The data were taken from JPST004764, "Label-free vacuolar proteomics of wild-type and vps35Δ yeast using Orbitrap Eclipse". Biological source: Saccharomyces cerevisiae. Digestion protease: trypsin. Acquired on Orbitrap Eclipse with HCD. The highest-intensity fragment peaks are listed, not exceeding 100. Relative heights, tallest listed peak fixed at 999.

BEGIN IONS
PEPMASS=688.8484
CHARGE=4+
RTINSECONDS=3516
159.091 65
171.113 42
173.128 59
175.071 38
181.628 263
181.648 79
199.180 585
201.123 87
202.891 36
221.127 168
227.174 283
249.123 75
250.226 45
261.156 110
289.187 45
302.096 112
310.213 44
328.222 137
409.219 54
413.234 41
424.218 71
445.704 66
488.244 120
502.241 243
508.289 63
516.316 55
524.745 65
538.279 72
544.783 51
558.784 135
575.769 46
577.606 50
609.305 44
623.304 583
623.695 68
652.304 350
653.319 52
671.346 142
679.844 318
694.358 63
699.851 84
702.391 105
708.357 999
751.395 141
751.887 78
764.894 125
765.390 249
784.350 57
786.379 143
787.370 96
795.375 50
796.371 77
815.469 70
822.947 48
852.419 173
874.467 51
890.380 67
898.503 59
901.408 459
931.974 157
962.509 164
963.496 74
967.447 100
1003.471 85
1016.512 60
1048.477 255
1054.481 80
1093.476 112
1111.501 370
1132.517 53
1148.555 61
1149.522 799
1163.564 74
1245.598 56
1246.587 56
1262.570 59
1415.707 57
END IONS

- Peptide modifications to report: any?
  Yes, as follows: carbamidomethylation on C6.

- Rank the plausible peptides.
  1. DLIHHC[+57.0215]NILELGLIGSDSINNYNK [99%]

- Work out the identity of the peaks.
  171.113 int(LG) | 199.180 int(LI-CO) | 201.123 a2 | 227.174 int(LI) | 261.156 y2 | 424.218 y3 | 445.704 b7 2+ | 502.241 b8 2+ | 558.784 b9 2+ | 623.304 b10 2+ | 652.304 y5 | 679.844 b11 2+ | 699.851 b12-NH3 2+ | 708.357 b12 2+ | 764.894 b13 2+ | 765.390 y6 | 852.419 y7 | 967.447 y8 | 1003.471 b8 | 1054.481 y9 | 1111.501 y10 | 1245.598 b10 | 1415.707 b12

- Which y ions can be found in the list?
  y2, y3, y5, y6, y7, y8, y9 and y10.

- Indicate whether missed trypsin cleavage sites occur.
  No.